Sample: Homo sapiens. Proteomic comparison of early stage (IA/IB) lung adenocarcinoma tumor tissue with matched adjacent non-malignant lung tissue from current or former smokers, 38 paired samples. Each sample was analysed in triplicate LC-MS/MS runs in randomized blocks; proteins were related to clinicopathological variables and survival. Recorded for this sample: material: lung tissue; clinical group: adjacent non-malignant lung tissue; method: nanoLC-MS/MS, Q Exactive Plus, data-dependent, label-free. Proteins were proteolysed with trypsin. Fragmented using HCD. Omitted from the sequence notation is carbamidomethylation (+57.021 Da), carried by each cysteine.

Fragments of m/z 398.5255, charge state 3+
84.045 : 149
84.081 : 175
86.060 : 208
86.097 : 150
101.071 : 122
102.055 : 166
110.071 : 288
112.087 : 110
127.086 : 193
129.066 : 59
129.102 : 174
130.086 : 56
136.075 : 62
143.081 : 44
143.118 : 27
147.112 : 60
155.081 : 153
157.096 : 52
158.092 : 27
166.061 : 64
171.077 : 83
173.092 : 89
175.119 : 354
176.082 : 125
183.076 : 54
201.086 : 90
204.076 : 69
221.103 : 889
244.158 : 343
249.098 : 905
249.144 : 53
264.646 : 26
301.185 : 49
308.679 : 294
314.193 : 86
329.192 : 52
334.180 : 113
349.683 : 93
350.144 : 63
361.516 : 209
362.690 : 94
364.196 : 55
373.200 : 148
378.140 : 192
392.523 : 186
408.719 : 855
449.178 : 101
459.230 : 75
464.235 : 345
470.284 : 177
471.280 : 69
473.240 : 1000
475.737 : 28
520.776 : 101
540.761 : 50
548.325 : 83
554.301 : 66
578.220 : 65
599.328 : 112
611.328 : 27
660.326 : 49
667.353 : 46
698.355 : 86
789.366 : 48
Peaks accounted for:
y1: 175.119
y4++: 244.158
y5++: 308.679
y6++: 373.200
y7++: 408.719
y8++: 473.240
y9+++: 361.516
b2: 249.098
b3: 378.140
b4: 449.178
b5: 578.220
y1-NH3: 158.092
y2-NH3: 314.193
y4-NH3: 470.284
y5-NH3: 599.328
y6-H2O++: 364.196
y8-H2O++: 464.235
a1: 84.045
a2: 221.103
a3: 350.144
p-H2O+++: 392.523
internal-GV-CO: 129.102
internal-GV: 157.096
internal-EA-CO: 173.092
internal-EA-H2O: 183.076
internal-EA: 201.086
imm. Q: 101.071
imm. E: 102.055
imm. H: 110.071
imm. R-NH3: 112.087
Interpretation: [Gln->pyro-Glu]-QHEAEEGVRR, very high, 99%
Elemental formula: C48H76N18O18
Precursor error: -3.2 ppm
Explained intensity: 74%
Backbone bonds with an ion: 7 of 9
Protein: Plectin (PLEC, Q15149)
Protein's organism: Homo sapiens
Neutral mass: 1192.555 Da
Order taken from the database: G7-R9